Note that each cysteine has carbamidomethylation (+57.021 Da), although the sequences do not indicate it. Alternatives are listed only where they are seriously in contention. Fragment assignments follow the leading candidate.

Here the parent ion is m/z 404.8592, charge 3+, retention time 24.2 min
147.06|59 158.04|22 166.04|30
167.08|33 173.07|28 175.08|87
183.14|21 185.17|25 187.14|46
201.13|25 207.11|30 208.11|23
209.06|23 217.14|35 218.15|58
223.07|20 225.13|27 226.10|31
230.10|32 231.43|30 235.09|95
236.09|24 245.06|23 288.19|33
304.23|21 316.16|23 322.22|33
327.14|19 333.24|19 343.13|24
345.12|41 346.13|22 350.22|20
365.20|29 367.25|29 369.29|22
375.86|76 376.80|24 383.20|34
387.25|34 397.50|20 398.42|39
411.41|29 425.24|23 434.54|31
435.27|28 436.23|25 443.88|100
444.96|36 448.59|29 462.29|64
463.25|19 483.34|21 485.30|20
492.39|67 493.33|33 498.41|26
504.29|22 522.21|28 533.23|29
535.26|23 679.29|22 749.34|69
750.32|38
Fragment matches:
147.06  y1+ +K
218.15  y2+ +A
365.20  y3+ +F
183.14  y3++
462.29  y4+ +P
749.34  y7+ +SEA
443.88  y8++ +H
492.39  y9++ +P
230.10  b3+ +GGD
327.14  b4+ +P
498.41  b10++
201.13  y2-NH3+
533.23  y5+ or b6-H2O+
463.25  y4+ isotope
750.32  y7+ isotope
Peptide call: GGDPHSEAPFAK, firm
Mods: none
Molecular formula: C53H77N15O18
Monoisotopic mass: 1211.5571 Da
Matched intensity: 30%
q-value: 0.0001
Protein: Nesprin-2 (SYNE2, Q8WXH0)
Residues: 1061-1072
Taxon: Homo sapiens

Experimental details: The sample analysed here came from Homo sapiens. The sample was digested using trypsin. The instrument was Orbitrap Fusion, and the fragmentation method was HCD. Low-resolution MS/MS; allow 0.5 m/z on fragment masses.